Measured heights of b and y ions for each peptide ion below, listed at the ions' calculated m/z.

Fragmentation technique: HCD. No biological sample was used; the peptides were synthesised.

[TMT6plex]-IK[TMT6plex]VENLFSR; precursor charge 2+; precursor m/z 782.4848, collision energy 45
175.119 97 y1
262.151 24 y2
343.254 70 b1
409.219 16 y3
464.815 60 b4++
521.837 100 b5++
578.379 16 b6++
611.361 4 y8++
636.346 52 y5
651.913 3 b7++
765.389 11 y6
799.581 10 b3
864.457 18 y7
928.623 15 b4
1042.666 37 b5
1155.750 4 b6
1221.715 9 y8

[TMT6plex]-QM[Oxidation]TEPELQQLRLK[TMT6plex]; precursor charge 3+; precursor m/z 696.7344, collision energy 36
358.229 55 b1
376.276 52 y1
379.776 5 y4++
443.805 7 y5++
489.360 39 y2
505.264 7 b2
507.835 5 y6++
564.377 73 y7++
606.312 7 b3
628.898 2 y8++
645.461 5 y3
677.424 100 y9++
735.354 36 b4
741.946 64 y10++
758.545 5 y4
792.470 30 y11++
800.422 5 b11++
865.987 11 y12++
886.604 7 y5
961.450 23 b6
1014.662 7 y6
1074.534 7 b7
1127.746 7 y7
1202.592 2 b8
1256.789 5 y8
1353.842 32 y9
1583.932 5 y11

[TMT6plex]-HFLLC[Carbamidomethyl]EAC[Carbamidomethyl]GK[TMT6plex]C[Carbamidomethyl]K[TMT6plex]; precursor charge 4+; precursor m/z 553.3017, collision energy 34
257.652 20 b2++
268.657 2 y2++
314.194 34 b3++
367.229 41 b1
370.736 16 b4++
370.877 6 y5+++
376.276 10 y1
447.286 8 y3++
450.752 11 b5++
475.797 58 y4++
490.914 4 y8+++
514.298 73 b2
536.306 13 y2
550.792 4 b7++
555.812 97 y5++
591.330 100 y6++
627.382 69 b3
655.852 70 y7++
735.867 80 y8++
740.466 29 b4
792.409 20 y9++
900.496 3 b5
1029.539 2 b6
1100.576 1 b7

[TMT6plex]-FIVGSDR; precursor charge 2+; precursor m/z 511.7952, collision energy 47
175.119 100 y1
290.146 6 y2
377.239 70 b1
434.199 11 y4
490.323 45 b2
533.268 12 y5
589.391 10 b3
646.352 6 y6
646.413 6 b4
733.445 2 b5

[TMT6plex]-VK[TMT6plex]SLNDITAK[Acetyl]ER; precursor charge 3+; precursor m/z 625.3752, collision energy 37
175.119 34 y1
304.162 3 y2
329.239 9 b1
343.752 8 b2++
387.268 15 b3++
443.810 14 b4++
474.267 5 y3
500.831 11 b5++
545.304 8 y4
558.345 100 b6++
614.887 18 b7++
646.352 21 y5
665.411 19 b8++
700.929 12 b9++
759.436 31 y6
773.444 14 y11++
785.982 4 b10++
850.503 12 b11++
874.463 8 y7
988.506 12 y8
1101.590 4 y9
1115.682 3 b6
1188.622 6 y10

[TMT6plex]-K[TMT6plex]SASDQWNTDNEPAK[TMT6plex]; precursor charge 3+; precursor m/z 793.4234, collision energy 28
272.686 10 y3++
294.218 2 b1++
337.734 1 b2++
373.252 2 b3++
376.276 14 y1
416.768 2 b4++
447.313 6 y2
474.282 67 b5++
502.267 2 y7++
538.311 24 b6++
544.366 100 y3
559.288 2 y8++
587.428 2 b1
631.351 24 b7++
652.328 2 y9++
673.408 10 y4
688.372 36 b8++
738.896 21 b9++
796.409 43 b10++
853.431 16 b11++
902.478 10 y6
917.952 46 b12++
947.556 4 b5
1001.997 2 b14++
1003.526 8 y7
1075.615 5 b6
1117.569 5 y8
1261.694 2 b7
1303.648 1 y9
1375.737 1 b8
1431.707 2 y10

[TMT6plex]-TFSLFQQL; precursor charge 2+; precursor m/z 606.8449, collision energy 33
132.102 4 y1
260.160 10 y2
331.218 3 b1
388.219 2 y3
478.286 3 b2
565.318 26 b3
678.402 100 b4
825.471 52 b5
953.529 27 b6

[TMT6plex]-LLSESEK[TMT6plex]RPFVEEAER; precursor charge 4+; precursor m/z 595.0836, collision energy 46
175.119 100 y1
304.162 5 y2
343.254 44 b1
375.199 28 y3
456.338 28 b2
467.954 2 b8+++
497.282 4 y10+++
500.305 3 b9+++
504.241 21 y4
543.370 20 b3
549.327 3 b10+++
566.791 2 y9++
569.307 5 y12+++
582.350 2 b11+++
623.376 5 b7++
625.364 6 b12+++
633.284 16 y5
668.379 6 b13+++
672.413 18 b4
679.027 1 y15+++
701.427 1 b8++
732.352 13 y6
735.072 2 b15+++
745.420 3 y10++
759.445 7 b5
853.457 1 y12++
879.421 7 y7
888.488 6 b6
937.543 1 b12++
961.495 2 y14++
976.473 30 y8
1018.036 2 y15++

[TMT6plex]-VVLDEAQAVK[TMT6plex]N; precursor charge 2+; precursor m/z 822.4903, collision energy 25
329.239 61 b1
428.307 35 b2
490.319 33 y2
541.391 35 b3
589.387 15 y3
656.418 61 b4
660.424 18 y4
756.464 100 b10++
785.461 24 b5
788.483 16 y5
856.498 14 b6
859.520 19 y6
984.556 12 b7
988.562 52 y7
1055.593 11 b8
1103.589 20 y8
1154.662 11 b9
1216.673 13 y9
1315.742 15 y10